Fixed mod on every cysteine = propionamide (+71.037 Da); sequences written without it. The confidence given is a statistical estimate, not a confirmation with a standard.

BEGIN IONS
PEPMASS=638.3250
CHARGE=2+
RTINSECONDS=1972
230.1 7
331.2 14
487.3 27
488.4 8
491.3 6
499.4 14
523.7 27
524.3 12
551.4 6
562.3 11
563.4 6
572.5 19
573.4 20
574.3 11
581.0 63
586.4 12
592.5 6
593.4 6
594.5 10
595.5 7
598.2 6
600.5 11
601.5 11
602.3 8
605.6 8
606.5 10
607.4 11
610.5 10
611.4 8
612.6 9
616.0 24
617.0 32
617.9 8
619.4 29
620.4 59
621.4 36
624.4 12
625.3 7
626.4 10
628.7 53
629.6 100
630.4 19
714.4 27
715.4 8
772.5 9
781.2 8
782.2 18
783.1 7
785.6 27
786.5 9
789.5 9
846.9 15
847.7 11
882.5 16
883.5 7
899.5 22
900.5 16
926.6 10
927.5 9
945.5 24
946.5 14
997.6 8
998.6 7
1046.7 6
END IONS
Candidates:
1) DNFNANIRPSK: 0.99
Calculated mass: 1274.6367 Da
Explained intensity: 39%
Bonds covered: 8 of 10
Precursor neutral mass: 1274.635 Da
Fragment matches:
- 331.2: y3
- 487.3: y4
- 600.5: y5
- 714.4: y6
- 785.6: y7
- 899.5: y8
- 1046.7: y9
- 581.0: y10^2+
- 230.1: b2
- 491.3: b4
- 562.3: b5
- 789.5: b7
- 945.5: b8
- 882.5: y8-NH3
- 629.6: p-H2O^2+
- 488.4: y4 13C
- 715.4: y6 13C
- 786.5: y7 13C
- 883.5: y8-NH3 13C
- 946.5: b8 13C

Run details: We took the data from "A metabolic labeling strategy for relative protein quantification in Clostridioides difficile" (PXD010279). Sample species: Clostridioides difficile 630. Conditions of this sample: strain: 630Δerm; material: cells; extract: cytosolic protein fraction; medium: brain heart infusion (BHI) complex medium; time: late exponential phase; internal standard: 15N-labelled cells grown on 15N-CDCM. Enzyme: trypsin. Instrument: LTQ Orbitrap Velos; fragmentation: CID. Expect fragment mass errors of up to 0.5 m/z.